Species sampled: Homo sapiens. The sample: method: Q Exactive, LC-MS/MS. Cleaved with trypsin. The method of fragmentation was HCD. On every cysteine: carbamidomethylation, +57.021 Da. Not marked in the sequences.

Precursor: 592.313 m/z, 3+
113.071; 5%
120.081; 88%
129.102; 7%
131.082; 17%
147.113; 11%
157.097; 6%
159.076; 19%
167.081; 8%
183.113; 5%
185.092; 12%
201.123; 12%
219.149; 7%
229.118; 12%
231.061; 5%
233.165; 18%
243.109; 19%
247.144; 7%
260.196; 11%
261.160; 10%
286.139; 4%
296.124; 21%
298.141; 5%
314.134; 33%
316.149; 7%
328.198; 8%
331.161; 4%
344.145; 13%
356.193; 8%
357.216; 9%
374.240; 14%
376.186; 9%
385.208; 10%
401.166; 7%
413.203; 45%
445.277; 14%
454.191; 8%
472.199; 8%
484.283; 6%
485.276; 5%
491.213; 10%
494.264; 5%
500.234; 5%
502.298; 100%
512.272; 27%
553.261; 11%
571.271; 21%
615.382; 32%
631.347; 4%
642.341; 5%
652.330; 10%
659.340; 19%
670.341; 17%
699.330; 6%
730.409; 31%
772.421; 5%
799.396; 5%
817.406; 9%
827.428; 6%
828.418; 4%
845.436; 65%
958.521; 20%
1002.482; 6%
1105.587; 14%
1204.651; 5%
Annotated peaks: 502.298: y5; 120.081: imm. F; 845.436: y8; 413.203: internal PSEV; 314.134: internal PSE; 615.382: y6; 730.409: y7; 512.272: internal PSEVV; 571.271: b6; 296.124: internal PSE-H2O; 958.521: y9; 159.076: b2; 659.340: internal PSEVVF; 243.109: internal GAN; 233.165: internal FL-CO; 131.082: a2; 670.341: b7; 445.277: y4; 374.240: y3; 1105.587: y10; 344.145: internal LDD; 229.118: internal EV; 201.123: internal EV-CO; 185.092: internal SP; 147.113: y1; 553.261: b6-H2O; 260.196: y2; 652.330: b7-H2O; 261.160: internal FL; 491.213: internal FLDD; 817.406: b8; 376.186: internal FLD; 357.216: y3-NH3; 454.191: b5-H2O; 167.081: internal SP-H2O; 356.193: internal IGAN; 472.199: b5; 316.149: internal SEV; 401.166: internal SPSE; 219.149: internal VF-CO; 247.144: internal VF; 129.102: y1-H2O; 157.097: internal SP-CO; 827.428: y8-H2O; 485.276: y5-NH3; 642.341: a7; 231.061: internal DD; 298.141: internal SEV-H2O; 1204.651: y11; 799.396: b8-H2O; 286.139: internal DIG
Assignment: ASPSEVVFLDDIGANLK (secure, 99%)
Modified residues: none
Calculated mass: 1773.9149 Da
Explained intensity: 92%
Protein match: Bifunctional epoxide hydrolase 2 (EPHX2, P34913)
Position in protein: 175-191
Species: Homo sapiens
Precursor neutral mass: 1773.917 Da